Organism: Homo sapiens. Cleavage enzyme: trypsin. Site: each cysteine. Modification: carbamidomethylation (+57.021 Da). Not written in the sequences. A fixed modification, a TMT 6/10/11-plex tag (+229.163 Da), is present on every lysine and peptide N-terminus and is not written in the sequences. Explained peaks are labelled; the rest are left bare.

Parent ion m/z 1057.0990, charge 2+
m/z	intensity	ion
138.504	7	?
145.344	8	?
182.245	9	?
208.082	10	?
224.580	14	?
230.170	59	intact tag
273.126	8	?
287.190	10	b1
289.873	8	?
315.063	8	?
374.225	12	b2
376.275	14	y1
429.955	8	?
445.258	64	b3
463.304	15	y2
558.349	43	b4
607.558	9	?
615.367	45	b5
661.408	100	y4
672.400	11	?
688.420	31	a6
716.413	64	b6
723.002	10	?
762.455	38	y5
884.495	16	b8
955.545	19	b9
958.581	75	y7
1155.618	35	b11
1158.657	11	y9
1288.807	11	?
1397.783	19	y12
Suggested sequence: GSALGTPAAAEPVTPTSK (near certain, 99%)
PTMs: only the fixed ones
Precursor error: +0.1 ppm
Matched intensity: 85%
Backbone bonds with an ion: 13 of 17
Protein's organism: Homo sapiens
Measured neutral mass: 2112.183 Da
Order not fixed by the main ion series: P7-A8, A10-E11, P12-V13, P15-T16